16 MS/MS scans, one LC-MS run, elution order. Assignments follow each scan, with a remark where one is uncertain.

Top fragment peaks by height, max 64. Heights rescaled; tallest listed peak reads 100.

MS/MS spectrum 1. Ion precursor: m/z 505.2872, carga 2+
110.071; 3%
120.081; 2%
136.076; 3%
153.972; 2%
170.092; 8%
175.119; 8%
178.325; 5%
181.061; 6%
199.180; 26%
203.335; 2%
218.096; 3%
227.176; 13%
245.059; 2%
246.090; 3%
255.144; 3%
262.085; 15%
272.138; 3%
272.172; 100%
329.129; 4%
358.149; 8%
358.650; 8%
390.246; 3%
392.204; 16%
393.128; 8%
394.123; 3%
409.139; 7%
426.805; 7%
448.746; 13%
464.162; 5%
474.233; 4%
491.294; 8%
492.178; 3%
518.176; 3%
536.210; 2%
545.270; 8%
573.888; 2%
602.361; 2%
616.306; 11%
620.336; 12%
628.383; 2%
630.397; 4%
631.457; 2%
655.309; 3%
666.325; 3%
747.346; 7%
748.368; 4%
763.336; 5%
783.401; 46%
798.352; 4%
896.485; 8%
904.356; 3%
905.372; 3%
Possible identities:
1. ILYETSRK: high
Peaks accounted for:
- Y immonium, 136.076
- a2, 199.180
- b2, 227.176
- y6²⁺, 392.204
- y7²⁺, 448.746
- int(ETSR), 474.233
- y4, 491.294
- b5, 620.336
- y6, 783.401
- y7, 896.485

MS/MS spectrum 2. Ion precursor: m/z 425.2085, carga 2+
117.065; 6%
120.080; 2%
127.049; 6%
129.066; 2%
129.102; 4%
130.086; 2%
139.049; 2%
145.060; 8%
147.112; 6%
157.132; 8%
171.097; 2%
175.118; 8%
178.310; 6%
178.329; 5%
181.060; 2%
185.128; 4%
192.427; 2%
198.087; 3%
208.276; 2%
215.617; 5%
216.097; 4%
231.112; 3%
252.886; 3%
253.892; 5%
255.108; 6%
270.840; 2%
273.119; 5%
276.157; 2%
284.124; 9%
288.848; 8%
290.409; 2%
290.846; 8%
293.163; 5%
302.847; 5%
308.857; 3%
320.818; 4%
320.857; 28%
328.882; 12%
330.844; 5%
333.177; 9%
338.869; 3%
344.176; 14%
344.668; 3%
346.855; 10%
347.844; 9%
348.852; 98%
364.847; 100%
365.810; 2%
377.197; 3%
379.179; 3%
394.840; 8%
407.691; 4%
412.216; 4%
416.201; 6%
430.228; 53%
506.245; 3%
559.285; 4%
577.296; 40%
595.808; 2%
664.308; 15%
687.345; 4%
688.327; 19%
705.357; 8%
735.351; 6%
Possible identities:
1. GSQFPGEK: very high
Peaks accounted for:
- a2, 117.065
- F immonium, 120.080
- b2-H2O, 127.049
- y1-H2O, 129.102
- y1-NH3, 130.086
- b2, 145.060
- y1, 147.112
- y4²⁺, 215.617
- b3-H2O, 255.108
- b3, 273.119
- y2, 276.157
- int(PGE), 284.124
- y3, 333.177
- y6-H2O²⁺, 344.176
- y6-NH3²⁺, 344.668
- y4-H2O, 412.216
- p-H2O²⁺, 416.201
- y4, 430.228
- y5-H2O, 559.285
- y5, 577.296
- y6-H2O, 687.345
- y6-NH3, 688.327
- y6, 705.357

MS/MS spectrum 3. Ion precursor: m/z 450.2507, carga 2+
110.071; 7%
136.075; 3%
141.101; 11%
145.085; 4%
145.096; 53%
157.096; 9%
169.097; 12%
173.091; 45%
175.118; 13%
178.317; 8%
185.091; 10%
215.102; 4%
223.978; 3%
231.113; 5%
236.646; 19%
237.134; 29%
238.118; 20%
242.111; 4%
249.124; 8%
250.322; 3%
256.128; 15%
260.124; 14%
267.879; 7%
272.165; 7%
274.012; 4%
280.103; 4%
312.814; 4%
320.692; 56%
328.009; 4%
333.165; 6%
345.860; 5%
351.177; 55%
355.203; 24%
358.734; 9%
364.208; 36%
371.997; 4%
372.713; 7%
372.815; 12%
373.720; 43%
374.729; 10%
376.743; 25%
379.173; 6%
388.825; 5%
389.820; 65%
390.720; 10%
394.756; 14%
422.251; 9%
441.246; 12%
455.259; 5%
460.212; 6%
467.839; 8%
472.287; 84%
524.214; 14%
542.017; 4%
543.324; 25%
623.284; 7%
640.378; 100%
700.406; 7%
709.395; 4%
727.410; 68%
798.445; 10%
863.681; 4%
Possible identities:
1. TASPAPLSR: high
Peaks accounted for:
- int(PA-CO), 141.101
- a2, 145.096
- int(SP-CO), 157.096
- int(PA), 169.097
- b2, 173.091
- y1, 175.118
- int(SP), 185.091
- y4²⁺, 236.646
- int(ASP-H2O), 238.118
- b3-H2O, 242.111
- int(ASP), 256.128
- b3, 260.124
- y5²⁺, 272.165
- y6²⁺, 320.692
- y7-H2O²⁺, 355.203
- y7²⁺, 364.208
- y8-H2O²⁺, 390.720
- p-H2O²⁺, 441.246
- y4-NH3, 455.259
- y4, 472.287
- y5, 543.324
- y6, 640.378
- y7-H2O, 709.395
- y7, 727.410
- y8, 798.445

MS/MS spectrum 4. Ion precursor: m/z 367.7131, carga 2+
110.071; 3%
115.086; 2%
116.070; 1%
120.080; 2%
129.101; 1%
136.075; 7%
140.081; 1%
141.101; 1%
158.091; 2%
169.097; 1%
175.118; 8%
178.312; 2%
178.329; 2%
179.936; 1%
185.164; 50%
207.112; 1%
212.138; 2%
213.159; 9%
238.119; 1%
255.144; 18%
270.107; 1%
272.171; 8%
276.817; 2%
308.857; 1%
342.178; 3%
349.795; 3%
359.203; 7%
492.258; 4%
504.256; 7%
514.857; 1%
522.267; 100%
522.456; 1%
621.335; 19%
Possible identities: unknown

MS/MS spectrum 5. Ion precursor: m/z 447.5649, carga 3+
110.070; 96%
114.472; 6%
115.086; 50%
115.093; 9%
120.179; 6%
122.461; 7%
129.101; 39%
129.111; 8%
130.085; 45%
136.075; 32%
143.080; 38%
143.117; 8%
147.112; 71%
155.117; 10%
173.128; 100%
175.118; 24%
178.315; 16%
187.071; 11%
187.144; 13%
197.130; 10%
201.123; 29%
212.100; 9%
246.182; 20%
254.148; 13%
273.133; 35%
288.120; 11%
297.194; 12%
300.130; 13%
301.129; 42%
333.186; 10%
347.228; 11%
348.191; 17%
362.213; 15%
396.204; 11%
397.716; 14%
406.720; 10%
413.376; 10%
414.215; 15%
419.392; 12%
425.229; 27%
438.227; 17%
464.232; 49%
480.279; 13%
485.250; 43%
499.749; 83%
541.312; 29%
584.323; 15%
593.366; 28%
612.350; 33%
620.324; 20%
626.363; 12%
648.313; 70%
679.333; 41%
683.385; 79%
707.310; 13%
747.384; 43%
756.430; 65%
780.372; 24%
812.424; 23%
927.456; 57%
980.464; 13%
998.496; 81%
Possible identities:
1. AASIADEAASHGLK: very high
Peaks accounted for:
- H immonium, 110.070
- a2, 115.086
- y1-H2O, 129.101
- y1-NH3, 130.085
- b2, 143.080
- y1, 147.112
- int(SI-CO), 173.128
- int(AD), 187.071
- int(SI), 201.123
- b3-H2O, 212.100
- y7-H2O²⁺, 333.186
- y8-H2O²⁺, 397.716
- y8²⁺, 406.720
- y9²⁺, 464.232
- y10²⁺, 499.749
- y5, 541.312
- y6, 612.350
- y7, 683.385
- y8, 812.424
- y9, 927.456
- y10, 998.496
Probably mixed in: HYIAYVK, charge 2, m/z 447.25; its peaks: y2 246.182, b2 301.129, b3 414.215, b4 485.250, y5 593.366, b5 648.313, b6 747.384, y6 756.430

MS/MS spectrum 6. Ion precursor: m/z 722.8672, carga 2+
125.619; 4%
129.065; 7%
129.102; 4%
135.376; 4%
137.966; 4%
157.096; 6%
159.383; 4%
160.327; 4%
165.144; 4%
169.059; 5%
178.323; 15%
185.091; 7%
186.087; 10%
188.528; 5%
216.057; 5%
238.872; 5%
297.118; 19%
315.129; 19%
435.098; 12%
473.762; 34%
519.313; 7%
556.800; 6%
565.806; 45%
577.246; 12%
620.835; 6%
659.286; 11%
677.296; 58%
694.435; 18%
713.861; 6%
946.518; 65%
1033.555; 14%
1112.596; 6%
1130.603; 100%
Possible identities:
1. EGQPSPGTTASTLAK: high
Peaks accounted for:
- y1-H2O, 129.102
- int(PS-CO), 157.096
- b2-H2O, 169.059
- int(PS), 185.091
- int(GQ), 186.087
- b3-H2O, 297.118
- b3, 315.129
- y10²⁺, 473.762
- y5, 519.313
- y12-H2O²⁺, 556.800
- y12²⁺, 565.806
- y13-H2O²⁺, 620.835
- p-H2O²⁺, 713.861
- y10, 946.518
- y11, 1033.555
- y12-H2O, 1112.596
- y12, 1130.603

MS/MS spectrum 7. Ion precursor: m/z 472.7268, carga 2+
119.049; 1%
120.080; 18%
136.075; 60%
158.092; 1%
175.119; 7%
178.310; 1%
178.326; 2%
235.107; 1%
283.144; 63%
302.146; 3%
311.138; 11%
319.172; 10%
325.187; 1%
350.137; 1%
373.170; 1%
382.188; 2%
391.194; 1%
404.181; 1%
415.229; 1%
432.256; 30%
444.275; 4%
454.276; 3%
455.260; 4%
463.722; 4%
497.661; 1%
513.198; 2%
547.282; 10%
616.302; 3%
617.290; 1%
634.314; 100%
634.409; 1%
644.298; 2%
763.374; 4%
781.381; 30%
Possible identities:
1. YFSDIGSR: high
Peaks accounted for:
- F immonium, 120.080
- Y immonium, 136.075
- y1-NH3, 158.092
- y1, 175.119
- int(FS), 235.107
- a2, 283.144
- y3-NH3, 302.146
- b2, 311.138
- y3, 319.172
- int(FSD), 350.137
- int(SDIG), 373.170
- y7-H2O²⁺, 382.188
- y7²⁺, 391.194
- y4-NH3, 415.229
- y4, 432.256
- p-H2O²⁺, 463.722
- b4, 513.198
- y5, 547.282
- y6-H2O, 616.302
- y6-NH3, 617.290
- y6, 634.314
- y7-H2O, 763.374
- y7, 781.381

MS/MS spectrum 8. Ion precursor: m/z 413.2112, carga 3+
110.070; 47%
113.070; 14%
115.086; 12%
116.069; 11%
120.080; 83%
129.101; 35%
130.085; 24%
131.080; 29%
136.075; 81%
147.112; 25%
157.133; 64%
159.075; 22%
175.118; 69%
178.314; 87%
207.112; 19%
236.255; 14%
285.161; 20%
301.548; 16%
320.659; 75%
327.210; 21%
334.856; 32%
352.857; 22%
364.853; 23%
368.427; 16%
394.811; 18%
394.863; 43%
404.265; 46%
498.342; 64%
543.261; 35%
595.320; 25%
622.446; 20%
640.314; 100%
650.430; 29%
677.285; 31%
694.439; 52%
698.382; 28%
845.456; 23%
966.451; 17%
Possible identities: no peptide assigned

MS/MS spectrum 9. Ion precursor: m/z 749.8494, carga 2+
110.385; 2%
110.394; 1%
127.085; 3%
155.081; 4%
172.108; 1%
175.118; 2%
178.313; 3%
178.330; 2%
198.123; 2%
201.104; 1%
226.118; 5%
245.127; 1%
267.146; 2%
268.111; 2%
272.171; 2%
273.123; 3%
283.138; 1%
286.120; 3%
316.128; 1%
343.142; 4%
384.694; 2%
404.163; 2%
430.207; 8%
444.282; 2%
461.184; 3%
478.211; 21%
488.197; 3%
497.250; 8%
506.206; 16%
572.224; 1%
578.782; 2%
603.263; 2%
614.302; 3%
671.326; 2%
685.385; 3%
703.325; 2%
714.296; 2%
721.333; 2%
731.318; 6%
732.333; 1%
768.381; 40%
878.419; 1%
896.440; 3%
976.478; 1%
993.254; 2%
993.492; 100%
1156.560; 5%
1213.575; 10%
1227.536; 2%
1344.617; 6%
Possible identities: none found

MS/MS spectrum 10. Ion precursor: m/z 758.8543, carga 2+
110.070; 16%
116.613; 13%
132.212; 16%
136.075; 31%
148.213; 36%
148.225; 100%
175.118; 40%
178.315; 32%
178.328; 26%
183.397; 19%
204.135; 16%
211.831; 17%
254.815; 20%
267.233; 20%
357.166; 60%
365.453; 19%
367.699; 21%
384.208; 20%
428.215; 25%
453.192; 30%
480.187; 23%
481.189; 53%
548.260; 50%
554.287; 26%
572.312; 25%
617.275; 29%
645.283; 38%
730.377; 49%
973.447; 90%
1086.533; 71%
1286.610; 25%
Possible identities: no confident match

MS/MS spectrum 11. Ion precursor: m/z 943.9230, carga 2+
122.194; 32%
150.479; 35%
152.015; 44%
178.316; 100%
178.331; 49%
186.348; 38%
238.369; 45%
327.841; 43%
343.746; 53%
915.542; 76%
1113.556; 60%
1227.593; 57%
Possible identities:
1. AQSDEENFDEAVTLYR: low
Peaks accounted for:
- y9, 1113.556
- y10, 1227.593

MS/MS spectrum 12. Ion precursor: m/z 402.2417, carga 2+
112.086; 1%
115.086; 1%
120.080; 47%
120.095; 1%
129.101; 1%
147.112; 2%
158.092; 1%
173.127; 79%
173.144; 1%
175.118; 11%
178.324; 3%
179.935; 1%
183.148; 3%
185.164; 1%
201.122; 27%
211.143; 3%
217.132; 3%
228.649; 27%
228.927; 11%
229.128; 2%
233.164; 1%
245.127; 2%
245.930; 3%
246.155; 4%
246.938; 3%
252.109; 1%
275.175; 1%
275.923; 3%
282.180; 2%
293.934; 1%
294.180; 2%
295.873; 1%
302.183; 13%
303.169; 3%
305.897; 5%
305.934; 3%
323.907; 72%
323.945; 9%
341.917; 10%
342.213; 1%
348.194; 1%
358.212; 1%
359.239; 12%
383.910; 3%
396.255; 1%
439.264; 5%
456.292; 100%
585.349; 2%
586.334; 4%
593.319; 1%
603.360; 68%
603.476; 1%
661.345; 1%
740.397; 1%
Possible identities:
1. SLFPLAR: high
Peaks accounted for:
- R-NH3 immonium, 112.086
- F immonium, 120.080
- y1-NH3, 158.092
- a2, 173.127
- y1, 175.118
- int(PL-CO), 183.148
- b2, 201.122
- int(PL), 211.143
- int(FP-CO), 217.132
- y4²⁺, 228.649
- y2-NH3, 229.128
- int(FP), 245.127
- y2, 246.155
- int(PLA), 282.180
- y5²⁺, 302.183
- y3-NH3, 342.213
- b3, 348.194
- int(LFP), 358.212
- y3, 359.239
- y4-NH3, 439.264
- y4, 456.292
- y5-NH3, 586.334
- y5, 603.360

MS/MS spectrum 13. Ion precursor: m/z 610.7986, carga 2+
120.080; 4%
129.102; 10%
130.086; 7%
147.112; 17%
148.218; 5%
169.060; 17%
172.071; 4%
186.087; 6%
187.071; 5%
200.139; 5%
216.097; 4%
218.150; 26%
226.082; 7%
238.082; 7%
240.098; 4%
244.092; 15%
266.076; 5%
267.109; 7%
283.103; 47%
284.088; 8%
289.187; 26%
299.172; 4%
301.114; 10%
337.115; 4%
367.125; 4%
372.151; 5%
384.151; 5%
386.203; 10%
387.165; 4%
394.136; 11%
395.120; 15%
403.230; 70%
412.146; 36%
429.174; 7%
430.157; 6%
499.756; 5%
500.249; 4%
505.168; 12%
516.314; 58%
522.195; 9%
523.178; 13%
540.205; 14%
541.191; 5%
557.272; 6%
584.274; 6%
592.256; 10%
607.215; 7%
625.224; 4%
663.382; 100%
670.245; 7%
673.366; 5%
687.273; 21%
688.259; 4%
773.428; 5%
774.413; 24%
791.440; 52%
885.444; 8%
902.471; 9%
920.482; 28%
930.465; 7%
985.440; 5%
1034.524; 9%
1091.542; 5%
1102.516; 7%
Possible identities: unknown

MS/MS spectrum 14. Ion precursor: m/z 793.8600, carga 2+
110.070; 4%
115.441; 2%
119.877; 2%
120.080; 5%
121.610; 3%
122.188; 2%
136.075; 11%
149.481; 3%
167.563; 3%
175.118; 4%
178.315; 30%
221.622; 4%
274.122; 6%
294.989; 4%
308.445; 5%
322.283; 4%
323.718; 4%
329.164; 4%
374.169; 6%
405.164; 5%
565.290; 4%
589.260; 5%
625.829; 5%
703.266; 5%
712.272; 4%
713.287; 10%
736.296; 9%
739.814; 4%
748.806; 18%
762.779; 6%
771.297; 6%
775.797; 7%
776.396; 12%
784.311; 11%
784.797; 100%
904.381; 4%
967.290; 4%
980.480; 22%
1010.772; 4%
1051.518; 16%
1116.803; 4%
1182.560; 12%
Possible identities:
1. MAAMMAGFSAGGLSER: high
Peaks accounted for:
- F immonium, 120.080
- y1, 175.118
- b3, 274.122
- y3-NH3, 374.169
- b4, 405.164
- y8, 776.396
- y10, 980.480
- y11, 1051.518
- y12, 1182.560

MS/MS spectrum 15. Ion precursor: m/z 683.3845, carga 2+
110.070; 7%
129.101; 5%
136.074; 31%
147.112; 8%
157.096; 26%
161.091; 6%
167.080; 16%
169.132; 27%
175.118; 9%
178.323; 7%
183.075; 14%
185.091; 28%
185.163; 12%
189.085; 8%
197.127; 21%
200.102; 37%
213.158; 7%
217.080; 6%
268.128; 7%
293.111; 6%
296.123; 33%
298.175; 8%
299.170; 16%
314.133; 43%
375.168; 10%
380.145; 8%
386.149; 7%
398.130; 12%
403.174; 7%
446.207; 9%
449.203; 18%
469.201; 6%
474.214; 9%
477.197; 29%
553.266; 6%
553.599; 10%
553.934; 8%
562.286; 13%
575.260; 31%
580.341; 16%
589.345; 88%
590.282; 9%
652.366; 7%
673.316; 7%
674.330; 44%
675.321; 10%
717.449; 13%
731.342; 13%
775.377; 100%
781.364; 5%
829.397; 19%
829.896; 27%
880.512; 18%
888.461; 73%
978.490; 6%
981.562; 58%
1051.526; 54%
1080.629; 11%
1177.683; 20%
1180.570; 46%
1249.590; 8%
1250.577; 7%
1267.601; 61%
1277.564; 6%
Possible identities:
1. TSPVTYSIASLVK: high
Peaks accounted for:
- y1-H2O, 129.101
- Y immonium, 136.074
- y1, 147.112
- a2, 161.091
- b2, 189.085
- b3-H2O, 268.128
- int(PVT), 298.175
- y11-H2O²⁺, 580.341
- y11²⁺, 589.345
- y7, 717.449
- y8, 880.512
- y9, 981.562
- y10, 1080.629
- y11, 1177.683

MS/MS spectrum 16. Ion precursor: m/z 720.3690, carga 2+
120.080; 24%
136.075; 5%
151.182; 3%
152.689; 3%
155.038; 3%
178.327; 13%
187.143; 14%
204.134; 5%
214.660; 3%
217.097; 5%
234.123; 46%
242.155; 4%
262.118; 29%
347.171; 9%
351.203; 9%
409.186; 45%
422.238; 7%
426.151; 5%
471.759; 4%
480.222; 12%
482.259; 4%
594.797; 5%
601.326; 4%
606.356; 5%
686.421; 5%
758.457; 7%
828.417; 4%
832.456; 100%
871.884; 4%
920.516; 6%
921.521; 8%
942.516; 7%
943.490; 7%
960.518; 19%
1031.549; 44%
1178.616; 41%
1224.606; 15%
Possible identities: no peptide assigned

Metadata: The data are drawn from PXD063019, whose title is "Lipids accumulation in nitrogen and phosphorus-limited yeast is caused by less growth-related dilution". Organisms in this study: Yarrowia lipolytica and Rhodotorula toruloides. Conditions of this sample: strain: IFO0880; material: cells; method: label-free data-dependent acquisition, Orbitrap Fusion Lumos. The digestion used trypsin. Precursor fragmentation: HCD.